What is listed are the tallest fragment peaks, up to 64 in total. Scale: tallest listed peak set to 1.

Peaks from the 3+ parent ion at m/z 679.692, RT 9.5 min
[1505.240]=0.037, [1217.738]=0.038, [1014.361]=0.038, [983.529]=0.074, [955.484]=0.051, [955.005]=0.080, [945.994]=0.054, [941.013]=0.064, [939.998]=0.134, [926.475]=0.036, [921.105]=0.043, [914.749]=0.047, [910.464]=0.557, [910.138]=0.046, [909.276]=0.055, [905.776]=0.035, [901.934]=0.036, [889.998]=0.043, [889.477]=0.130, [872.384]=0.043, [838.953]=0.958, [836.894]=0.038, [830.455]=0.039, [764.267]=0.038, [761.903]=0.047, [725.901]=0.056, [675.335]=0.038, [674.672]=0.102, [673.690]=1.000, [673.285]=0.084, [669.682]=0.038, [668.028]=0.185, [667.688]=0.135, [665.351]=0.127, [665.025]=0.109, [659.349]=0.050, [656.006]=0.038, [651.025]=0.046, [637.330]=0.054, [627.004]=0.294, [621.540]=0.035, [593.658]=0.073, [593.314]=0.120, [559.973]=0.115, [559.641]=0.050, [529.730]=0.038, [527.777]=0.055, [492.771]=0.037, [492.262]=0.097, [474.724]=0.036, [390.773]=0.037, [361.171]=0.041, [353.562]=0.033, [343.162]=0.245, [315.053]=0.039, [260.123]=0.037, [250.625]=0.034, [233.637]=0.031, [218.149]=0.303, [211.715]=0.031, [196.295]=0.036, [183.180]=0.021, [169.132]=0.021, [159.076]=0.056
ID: SATTPEPNKKPENKPAEAK
Confidence in the match: near certain
Modified residues: none
Formula: C87H145N25O31
Share of listed intensity explained: 63%
Backbone bonds with an ion: 9 of 18
Stretches of unproven order: S1-A2, P5-E6, P7-K9, P11-K14, P15-E17
Peak labels: b(2) at 159.076, y(2) at 218.149, b(3) at 260.123, b(4)-H2O at 343.162, b(4) at 361.171, y(9)(2+) at 492.262, b(10)(2+) at 527.777, y(17)(3+) at 627.004, int. PENKPA at 637.330, parent-H2O(3+) at 673.690, y(13)(2+) at 725.901, b(14)(2+) at 761.903, y(15)(2+) at 838.953, y(16)(2+) at 889.477, b(17)-NH3(2+) at 901.934, b(17)(2+) at 910.464, b(9) at 926.475, y(17)(2+) at 939.998, b(18)(2+) at 945.994, y(9) at 983.529

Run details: Recorded for this sample: run type: standard. Fragmentation = HCD. Source: synthetic peptides.